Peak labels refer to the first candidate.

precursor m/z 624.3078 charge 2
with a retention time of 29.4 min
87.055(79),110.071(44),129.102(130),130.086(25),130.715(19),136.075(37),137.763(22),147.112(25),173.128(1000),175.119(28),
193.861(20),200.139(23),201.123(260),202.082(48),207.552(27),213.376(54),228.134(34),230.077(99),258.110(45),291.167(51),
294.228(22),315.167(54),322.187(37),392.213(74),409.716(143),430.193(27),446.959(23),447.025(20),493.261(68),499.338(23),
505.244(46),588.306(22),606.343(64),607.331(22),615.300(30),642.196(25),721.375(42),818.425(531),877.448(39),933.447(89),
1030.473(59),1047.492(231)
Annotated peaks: 87.055 = immonium N, 129.102 = y1-H2O, 130.086 = y1-NH3, 147.112 = y1, 173.128 = a2, 200.139 = internal IN-CO, 201.123 = b2, 202.082 = internal ND-CO, 228.134 = internal IN, 230.077 = internal ND, 291.167 = y3, 315.167 = b3, 392.213 = y4, 409.716 = y8^2+, 430.193 = b4, 493.261 = y5, 606.343 = y6, 615.300 = p-H2O^2+, 721.375 = y7, 818.425 = y8, 933.447 = y9, 1030.473 = y10-NH3, 1047.492 = y10
What it could be:
- SINDPDLTTGSK (confidence 0.99)
PTMs: none
Molecular formula: C51H86N14O22
Share of listed intensity explained: 85%
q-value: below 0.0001
Neutral mass: 1246.601 Da
Stretches of unproven order: S1-I2, G10-S11

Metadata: The biological material was derived from Maribacter sp. MAR_2009_72. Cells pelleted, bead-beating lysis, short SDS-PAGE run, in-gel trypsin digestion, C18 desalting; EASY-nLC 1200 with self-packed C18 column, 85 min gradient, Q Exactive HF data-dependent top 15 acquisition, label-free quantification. Experimental condition: strain: MAR_2009_72 (DSM 29384); material: cells; medium: HaHa_100V with 0.3 g/L casamino acids; treatment: galactose; dose: 2 g/L; time: harvest at OD600 0.25. Proteins were cut into peptides with trypsin. The instrument in this experiment was Q Exactive HF; ions were fragmented by HCD.